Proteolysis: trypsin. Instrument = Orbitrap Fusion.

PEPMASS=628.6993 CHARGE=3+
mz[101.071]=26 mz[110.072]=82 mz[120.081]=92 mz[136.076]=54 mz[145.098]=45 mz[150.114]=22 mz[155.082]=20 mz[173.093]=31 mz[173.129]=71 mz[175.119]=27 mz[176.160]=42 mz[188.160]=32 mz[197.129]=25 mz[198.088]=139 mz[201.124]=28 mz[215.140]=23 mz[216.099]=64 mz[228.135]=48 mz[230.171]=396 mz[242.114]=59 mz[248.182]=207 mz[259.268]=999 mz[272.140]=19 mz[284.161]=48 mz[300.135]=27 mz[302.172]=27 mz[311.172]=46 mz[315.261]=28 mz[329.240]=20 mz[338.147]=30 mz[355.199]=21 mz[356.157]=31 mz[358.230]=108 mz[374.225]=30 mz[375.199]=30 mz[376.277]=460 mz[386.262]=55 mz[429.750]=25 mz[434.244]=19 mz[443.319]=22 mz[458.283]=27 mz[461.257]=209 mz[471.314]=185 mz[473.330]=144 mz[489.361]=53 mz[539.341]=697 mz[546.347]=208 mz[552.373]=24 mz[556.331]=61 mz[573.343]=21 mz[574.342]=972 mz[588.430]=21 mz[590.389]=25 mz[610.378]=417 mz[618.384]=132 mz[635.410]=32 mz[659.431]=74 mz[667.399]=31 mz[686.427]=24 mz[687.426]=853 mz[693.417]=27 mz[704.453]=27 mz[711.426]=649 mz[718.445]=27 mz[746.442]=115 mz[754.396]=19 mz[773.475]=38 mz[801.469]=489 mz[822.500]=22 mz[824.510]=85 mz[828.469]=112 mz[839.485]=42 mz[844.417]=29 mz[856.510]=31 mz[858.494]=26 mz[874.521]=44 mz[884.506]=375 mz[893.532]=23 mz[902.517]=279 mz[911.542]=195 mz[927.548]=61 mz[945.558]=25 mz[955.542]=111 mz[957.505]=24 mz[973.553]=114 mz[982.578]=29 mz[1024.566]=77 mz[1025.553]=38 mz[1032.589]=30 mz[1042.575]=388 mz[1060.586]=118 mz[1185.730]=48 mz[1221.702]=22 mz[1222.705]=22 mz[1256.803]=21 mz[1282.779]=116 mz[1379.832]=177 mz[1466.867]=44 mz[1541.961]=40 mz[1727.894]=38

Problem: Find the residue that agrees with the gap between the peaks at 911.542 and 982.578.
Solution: The two peaks differ by 71.036; this matches alanine (A), residue mass 71.037.

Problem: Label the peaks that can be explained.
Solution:
574.342 → b4
687.426 → b5
539.341 → y2
711.426 → y4
801.469 → b6
376.277 → y1
610.378 → y3
230.171 → tag ion
1042.575 → b9-H2O
884.506 → b7-H2O
902.517 → b7
461.257 → b3
546.347 → a4
911.542 → y6
198.088 → internal-NT-H2O
1060.586 → b9
973.553 → b8
955.542 → b8-H2O
824.510 → y5
659.431 → a5
173.129 → internal-SI-CO
216.099 → internal-NT
556.331 → b4-H2O
136.076 → imm. Y
228.135 → internal-IN
284.161 → internal-SIT-H2O
145.098 → internal-TA-CO
874.521 → a7
773.475 → a6
173.093 → internal-TA
1032.589 → a9
374.225 → b2
982.578 → y7
201.124 → internal-SI
693.417 → y4-H2O
302.172 → internal-SIT
945.558 → a8
197.129 → internal-IT-H2O
893.532 → y6-H2O
215.140 → internal-IT
155.082 → internal-TA-H2O

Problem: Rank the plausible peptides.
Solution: [+229.1629]-GSSIINTASITAYK[+229.1629]
Estimated confidence: high

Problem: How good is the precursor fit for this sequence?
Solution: Using the theoretical m/z of 628.6996, one obtains an error of -0.5 ppm.

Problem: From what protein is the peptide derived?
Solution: Uncharacterized oxidoreductase YhxC (yhxC, P40397), residues 169 to 182.